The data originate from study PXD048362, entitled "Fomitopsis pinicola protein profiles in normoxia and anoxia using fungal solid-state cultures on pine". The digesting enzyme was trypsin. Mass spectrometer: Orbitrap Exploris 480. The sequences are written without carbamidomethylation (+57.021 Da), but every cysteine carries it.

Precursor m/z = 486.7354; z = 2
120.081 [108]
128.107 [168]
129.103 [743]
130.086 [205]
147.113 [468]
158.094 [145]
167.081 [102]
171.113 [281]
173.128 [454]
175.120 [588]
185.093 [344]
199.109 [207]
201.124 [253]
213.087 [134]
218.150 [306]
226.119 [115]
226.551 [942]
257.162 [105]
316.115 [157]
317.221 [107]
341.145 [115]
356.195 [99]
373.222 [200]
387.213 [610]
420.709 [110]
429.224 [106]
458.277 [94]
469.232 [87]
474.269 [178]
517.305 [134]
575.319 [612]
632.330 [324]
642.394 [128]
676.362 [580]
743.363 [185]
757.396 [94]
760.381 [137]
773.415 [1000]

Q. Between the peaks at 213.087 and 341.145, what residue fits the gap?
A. They sit 128.058 apart, and that matches glutamine (Q) (residue mass 128.059).

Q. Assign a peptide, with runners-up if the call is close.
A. DPQDAEVAK, probability 99%

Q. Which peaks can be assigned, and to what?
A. y1-H2O (129.103); y1 (147.113); a2 (185.093); y6 (632.330); y2 (218.150); y2-NH3 (201.124); y1-NH3 (130.086); y7-NH3 (743.363); internal-DAE (316.115); y7 (760.381); y5 (517.305); b2 (213.087); b3 (341.145); y8-NH3++ (420.709); y3 (317.221); y8++ (429.224)

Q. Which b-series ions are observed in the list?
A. b2 and b3.